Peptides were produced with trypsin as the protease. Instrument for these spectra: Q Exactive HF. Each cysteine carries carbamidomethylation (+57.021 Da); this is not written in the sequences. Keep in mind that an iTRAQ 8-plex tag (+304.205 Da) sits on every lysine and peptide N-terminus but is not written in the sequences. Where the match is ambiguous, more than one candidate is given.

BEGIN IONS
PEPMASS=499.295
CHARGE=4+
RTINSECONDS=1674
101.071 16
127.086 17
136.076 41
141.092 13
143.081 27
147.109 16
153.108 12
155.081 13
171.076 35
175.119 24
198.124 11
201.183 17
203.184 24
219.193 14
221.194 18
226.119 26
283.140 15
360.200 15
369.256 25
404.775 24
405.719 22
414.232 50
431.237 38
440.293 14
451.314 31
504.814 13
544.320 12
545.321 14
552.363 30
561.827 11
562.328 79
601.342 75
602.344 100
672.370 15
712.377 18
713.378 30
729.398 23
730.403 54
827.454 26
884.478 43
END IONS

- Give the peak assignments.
  451.314 -> y1+ +K; 552.363 -> y2+ +T; 369.256 -> b1++ +K; 404.775 -> b2++ +A; 440.293 -> b3++ +A; 504.814 -> b4++ +E; 562.328 -> b5++ +D; 672.370 -> b7++ +YG; 136.076 -> imm Y

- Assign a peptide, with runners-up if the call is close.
  1. KAAEDYGVTK [firm, 99%]

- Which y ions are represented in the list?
  y1 and y2.

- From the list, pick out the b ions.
  b1, b2, b3, b4, b5 and b7.